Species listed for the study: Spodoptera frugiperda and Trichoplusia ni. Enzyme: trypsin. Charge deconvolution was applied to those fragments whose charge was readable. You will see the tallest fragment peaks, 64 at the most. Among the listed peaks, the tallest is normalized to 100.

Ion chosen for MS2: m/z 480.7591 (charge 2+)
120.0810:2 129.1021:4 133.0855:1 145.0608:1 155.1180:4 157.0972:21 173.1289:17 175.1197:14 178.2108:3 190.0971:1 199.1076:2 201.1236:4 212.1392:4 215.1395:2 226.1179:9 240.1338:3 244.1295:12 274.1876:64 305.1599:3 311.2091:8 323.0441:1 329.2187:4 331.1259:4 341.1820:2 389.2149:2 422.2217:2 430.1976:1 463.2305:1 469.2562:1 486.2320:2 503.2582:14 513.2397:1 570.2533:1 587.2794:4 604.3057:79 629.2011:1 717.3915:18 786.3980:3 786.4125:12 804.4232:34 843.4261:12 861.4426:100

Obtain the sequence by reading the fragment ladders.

The precursor's neutral mass is 959.504 Da, given m/z 480.7591 and charge 2+.

y series, reading in from the C-terminus, initial value water plus a proton (19.018):
y1 175.1197: +156.1019 = R
y2 274.1876: +99.0679 = V
y3 389.2149: +115.0273 = D
y4 503.2582: +114.0433 = N
y5 604.3057: +101.0475 = T
y6 717.3915: +113.0858 = L/I
y7 804.4232: +87.0317 = S
y8 861.4426: +57.0194 = G
MH+ - last y ion: 99.07 = V

b series read N-terminus first; origin at a proton (1.007):
b ion 157.0972: +156.0899 = a gap, perhaps R, or G + V
b ion 244.1295: +87.0323 = S
b ion 786.3980: +542.2685 = a gap that this step does not resolve
Final b -> MH+ less water: 156.10 = R

Result: VGSITNDVR, 959.504 Da (calculated). Caveat: nothing in these steps tells L from I.

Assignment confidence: 0.99
Matched peaks:
  175.1197 y1
  274.1876 y2
  389.2149 y3
  503.2582 y4
  604.3057 y5
  717.3915 y6
  804.4232 y7
  861.4426 y8
  157.0972 b2
  244.1295 b3
  786.3980 b8
  486.2320 y4-NH3
  587.2794 y5-NH3
  786.4125 y7-H2O
  843.4261 y8-H2O
  422.2217 y8-H2O++
  226.1179 b3-H2O
  129.1021 a2
  145.0608 int. GS
  173.1289 int. SI-CO
  201.1236 int. SI
  215.1395 int. IT
  331.1259 int. TND